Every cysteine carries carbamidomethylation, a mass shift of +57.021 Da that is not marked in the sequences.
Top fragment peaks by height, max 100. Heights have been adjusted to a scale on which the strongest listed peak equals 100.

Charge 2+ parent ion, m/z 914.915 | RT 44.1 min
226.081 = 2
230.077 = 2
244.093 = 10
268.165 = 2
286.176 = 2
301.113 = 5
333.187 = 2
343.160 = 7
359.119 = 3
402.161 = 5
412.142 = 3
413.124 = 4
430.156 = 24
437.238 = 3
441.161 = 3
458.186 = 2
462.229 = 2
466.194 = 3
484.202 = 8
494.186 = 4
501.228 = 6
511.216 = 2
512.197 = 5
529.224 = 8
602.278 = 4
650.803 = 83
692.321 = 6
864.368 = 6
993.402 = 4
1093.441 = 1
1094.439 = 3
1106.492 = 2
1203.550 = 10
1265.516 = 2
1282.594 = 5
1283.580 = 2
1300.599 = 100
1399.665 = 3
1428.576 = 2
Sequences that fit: {"ADNEVPPLEGDTEEASR": 0.99}
Mods: none
Molecular formula: C74H117N21O33
Explained intensity: 90%
Backbone bonds with an ion: 10 of 16
Taxon: Nasonia vitripennis
Measured neutral mass: 1827.815 Da
Order taken from the database: A1-N3, G10-D11, T12-E13, A15-R17
Fragment annotation: 333.187 [y_3], 462.229 [y_4], 692.321 [y_6], 864.368 [y_8], 993.402 [y_9], 1106.492 [y_10], 1203.550 [y_11], 602.278 [y_11^2], 1300.599 [y_12], 650.803 [y_12^2], 1399.665 [y_13], 301.113 [b_3], 430.156 [b_4], 529.224 [b_5], 1282.594 [y_12-18], 1283.580 [y_12-17], 412.142 [b_4-18], 511.216 [b_5-18], 512.197 [b_5-17], 402.161 [a_4], 501.228 [a_5], 226.081 [internal NE-18], 230.077 [internal DN], 244.093 [internal NE], 343.160 [internal NEV], 359.119 [internal DNE], 437.238 [internal PPLE], 458.186 [internal DNEV]

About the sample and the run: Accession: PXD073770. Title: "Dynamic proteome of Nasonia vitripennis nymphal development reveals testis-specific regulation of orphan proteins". Species sampled: Nasonia vitripennis. Protease used: trypsin. The instrument in this experiment was Q Exactive HF.